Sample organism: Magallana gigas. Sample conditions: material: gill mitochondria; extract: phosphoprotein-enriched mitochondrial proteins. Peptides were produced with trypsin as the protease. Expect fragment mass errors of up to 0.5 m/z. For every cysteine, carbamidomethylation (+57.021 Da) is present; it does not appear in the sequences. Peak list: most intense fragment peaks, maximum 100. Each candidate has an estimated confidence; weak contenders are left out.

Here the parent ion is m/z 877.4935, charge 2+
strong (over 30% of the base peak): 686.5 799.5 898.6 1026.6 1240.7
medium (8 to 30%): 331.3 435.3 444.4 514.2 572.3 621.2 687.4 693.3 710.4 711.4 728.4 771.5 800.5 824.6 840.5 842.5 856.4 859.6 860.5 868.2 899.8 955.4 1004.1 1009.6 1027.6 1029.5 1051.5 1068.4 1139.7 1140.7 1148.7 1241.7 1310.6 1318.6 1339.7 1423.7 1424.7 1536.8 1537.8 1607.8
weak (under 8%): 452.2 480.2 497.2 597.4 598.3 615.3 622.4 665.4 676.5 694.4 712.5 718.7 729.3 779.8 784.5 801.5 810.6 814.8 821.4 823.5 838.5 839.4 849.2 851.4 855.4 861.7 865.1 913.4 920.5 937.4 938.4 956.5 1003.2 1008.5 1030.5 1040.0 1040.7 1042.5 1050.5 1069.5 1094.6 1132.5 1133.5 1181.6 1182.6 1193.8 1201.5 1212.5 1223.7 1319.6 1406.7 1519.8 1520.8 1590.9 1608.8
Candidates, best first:
#1 GNDQVTIQVLNQLIAK (0.99)
Modifications: none; Molecular formula: C76H132N22O25; Monoisotopic mass: 1752.9734 Da; Explained intensity: 67%; Observed mass: 1752.972 Da
Peaks accounted for: 331.3 y3; 444.4 y4; 572.3 y5; 686.5 y6; 799.5 y7; 898.6 y8; 1026.6 y9; 1139.7 y10; 1240.7 y11; 1339.7 y12; 514.2 b5; 615.3 b6; 728.4 b7; 856.4 b8; 955.4 b9; 1068.4 b10; 1182.6 b11; 1310.6 b12; 1423.7 b13; 1536.8 b14; 1607.8 b15; 1008.5 y9-H2O; 1009.6 y9-NH3; 1223.7 y11-NH3; 497.2 b5-NH3; 597.4 b6-H2O; 598.3 b6-NH3; 710.4 b7-H2O; 838.5 b8-H2O; 839.4 b8-NH3; 937.4 b9-H2O; 938.4 b9-NH3; 1050.5 b10-H2O; 1051.5 b10-NH3; 1406.7 b13-NH3; 1519.8 b14-NH3; 1590.9 b15-NH3; 687.4 y6 isotope; 729.3 b7 isotope; 800.5 y7 isotope; 956.5 b9 isotope; 1027.6 y9 isotope; 1069.5 b10 isotope; 1140.7 y10 isotope; 1241.7 y11 isotope; 1424.7 b13 isotope; 1520.8 b14-NH3 isotope; 1537.8 b14 isotope; 1608.8 b15 isotope